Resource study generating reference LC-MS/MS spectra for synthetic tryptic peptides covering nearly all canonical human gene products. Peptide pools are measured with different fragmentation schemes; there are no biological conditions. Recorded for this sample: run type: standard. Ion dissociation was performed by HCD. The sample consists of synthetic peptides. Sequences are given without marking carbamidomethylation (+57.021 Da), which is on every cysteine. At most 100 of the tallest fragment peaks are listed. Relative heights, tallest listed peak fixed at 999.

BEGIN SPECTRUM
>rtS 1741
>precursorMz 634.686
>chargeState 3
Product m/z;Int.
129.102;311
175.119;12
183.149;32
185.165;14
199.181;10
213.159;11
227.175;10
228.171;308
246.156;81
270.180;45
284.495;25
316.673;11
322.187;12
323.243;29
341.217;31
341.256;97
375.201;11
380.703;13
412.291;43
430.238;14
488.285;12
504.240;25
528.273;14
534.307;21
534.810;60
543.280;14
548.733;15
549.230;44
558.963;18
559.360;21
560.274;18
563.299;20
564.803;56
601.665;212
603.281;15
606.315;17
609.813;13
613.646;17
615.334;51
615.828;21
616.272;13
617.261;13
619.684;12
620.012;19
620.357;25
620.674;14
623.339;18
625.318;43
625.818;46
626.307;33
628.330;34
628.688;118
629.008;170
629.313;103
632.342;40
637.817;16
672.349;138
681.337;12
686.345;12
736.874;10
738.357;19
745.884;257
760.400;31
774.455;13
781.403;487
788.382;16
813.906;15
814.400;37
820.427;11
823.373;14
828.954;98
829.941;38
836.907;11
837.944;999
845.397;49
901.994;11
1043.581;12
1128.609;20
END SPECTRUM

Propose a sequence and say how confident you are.
VKIAFNTPTAVQKEEAR
ID confidence: 0.99

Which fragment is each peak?
y1 = 175.12, b2 = 228.17, y2 = 246.16, y5^2+ = 316.67, b3-H2O = 323.24, b3 = 341.26, y3 = 375.20, y6^2+ = 380.70, b4 = 412.29, y7^2+ = 430.24, y4 = 504.24, y15^3+ = 558.96, b5 = 559.36, y10^2+ = 564.80, y16^3+ = 601.67, y11-H2O^2+ = 606.32, y11^2+ = 615.33, precursor-H2O^3+ = 628.69, precursor-NH3^3+ = 629.01, y5 = 632.34, y12^2+ = 672.35, y13-H2O^2+ = 736.87, y13^2+ = 745.88, y6 = 760.40, b7 = 774.46, y14^2+ = 781.40, b15-NH3^2+ = 820.43, b15^2+ = 828.95, y15^2+ = 837.94, y16^2+ = 901.99, b10 = 1043.58, y10 = 1128.61